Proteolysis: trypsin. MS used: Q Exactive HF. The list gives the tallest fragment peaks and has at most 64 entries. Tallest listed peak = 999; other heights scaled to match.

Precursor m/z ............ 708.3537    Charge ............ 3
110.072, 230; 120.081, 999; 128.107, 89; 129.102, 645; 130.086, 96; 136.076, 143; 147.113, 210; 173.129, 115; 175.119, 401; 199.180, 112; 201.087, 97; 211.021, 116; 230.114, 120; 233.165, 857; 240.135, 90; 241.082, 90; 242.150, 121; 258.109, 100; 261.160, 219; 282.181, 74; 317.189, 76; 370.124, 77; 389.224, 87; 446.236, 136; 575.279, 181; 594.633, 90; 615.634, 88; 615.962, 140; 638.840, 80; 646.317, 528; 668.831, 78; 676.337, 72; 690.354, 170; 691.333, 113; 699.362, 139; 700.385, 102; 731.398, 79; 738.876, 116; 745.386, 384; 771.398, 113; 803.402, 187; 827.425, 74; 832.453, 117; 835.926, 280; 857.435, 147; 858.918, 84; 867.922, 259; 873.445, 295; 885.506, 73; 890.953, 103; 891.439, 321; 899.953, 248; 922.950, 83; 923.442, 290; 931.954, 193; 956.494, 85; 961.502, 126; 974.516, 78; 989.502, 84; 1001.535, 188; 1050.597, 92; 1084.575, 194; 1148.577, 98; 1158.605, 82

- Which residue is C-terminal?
  Arginine, i.e. R.

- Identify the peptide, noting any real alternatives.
  FLQEEAEKM(ox)KQVAEEAAR (99%)

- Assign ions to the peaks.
  - 120.08: immonium F
- 175.12: y1
- 201.09: internal EA
- 230.11: internal QE-CO
- 233.17: a2
- 242.15: internal LQ
- 258.11: internal QE
- 261.16: b2
- 389.22: b3
- 446.24: y4
- 575.28: y5
- 638.84: y11²⁺
- 646.32: y6
- 738.88: y13²⁺
- 745.39: y7
- 771.40: y14-CH4SO²⁺
- 803.40: y14²⁺
- 835.93: y15-CH4SO²⁺
- 858.92: y15-H2O²⁺
- 867.92: y15²⁺
- 873.45: y8
- 899.95: y16-CH4SO²⁺
- 922.95: y16-H2O²⁺
- 923.44: y16-NH3²⁺
- 931.95: y16²⁺
- 1001.54: y9
- 1084.58: y10-CH4SO
- 1148.58: y10

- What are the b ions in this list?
  b2 and b3.

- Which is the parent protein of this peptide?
  Plectin (PLEC, Q15149), residues 2402 to 2419.

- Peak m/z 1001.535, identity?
  The ion at m/z 1001.535 is y9, corresponding to the last 9 residues (KQVAEEAAR), charge 1+.